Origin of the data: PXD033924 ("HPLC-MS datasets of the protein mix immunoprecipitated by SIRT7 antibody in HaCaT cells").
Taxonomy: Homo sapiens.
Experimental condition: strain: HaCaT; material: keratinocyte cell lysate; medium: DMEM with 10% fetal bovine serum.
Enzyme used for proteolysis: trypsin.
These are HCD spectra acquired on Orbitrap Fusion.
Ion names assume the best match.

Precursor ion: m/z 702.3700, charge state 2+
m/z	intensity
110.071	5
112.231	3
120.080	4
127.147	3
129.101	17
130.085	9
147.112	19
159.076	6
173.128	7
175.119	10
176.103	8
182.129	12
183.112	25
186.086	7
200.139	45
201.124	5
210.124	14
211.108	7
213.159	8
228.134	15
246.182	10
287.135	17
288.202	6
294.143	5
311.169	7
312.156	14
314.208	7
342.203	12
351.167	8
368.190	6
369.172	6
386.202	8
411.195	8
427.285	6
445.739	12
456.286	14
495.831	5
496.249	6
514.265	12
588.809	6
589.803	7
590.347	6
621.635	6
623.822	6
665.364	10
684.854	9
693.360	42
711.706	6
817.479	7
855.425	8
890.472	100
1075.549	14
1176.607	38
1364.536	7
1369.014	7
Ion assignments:
F immonium	120.08
y1-H2O	129.10
y1-NH3	130.09
y1	147.11
int TG	159.08
int VT-CO	173.13
int VT-H2O	183.11
int GQ	186.09
a2	200.14
int VT	201.12
b2-H2O	210.12
b2-NH3	211.11
b2	228.13
y2	246.18
int TGQ	287.14
b3-H2O	311.17
b3-NH3	312.16
b4-H2O	368.19
b4-NH3	369.17
b4	386.20
int GQPQ	411.20
y8^2	445.74
b5-H2O	496.25
b5	514.27
y11^2	588.81
y6	665.36
precursor-H2O^2	693.36
y8	890.47
y10	1075.55
y11	1176.61
Interpretation: QVTGQPQNASFVK
Confidence: very strong
Share of listed intensity explained: 73%; Cleavages seen: 7 of 12; From protein: Torsin-1A-interacting protein 1 (TOR1AIP1, Q5JTV8); Organism: Homo sapiens; Order not shown by the fragments: Q1-V2, P6-Q7, N8-F11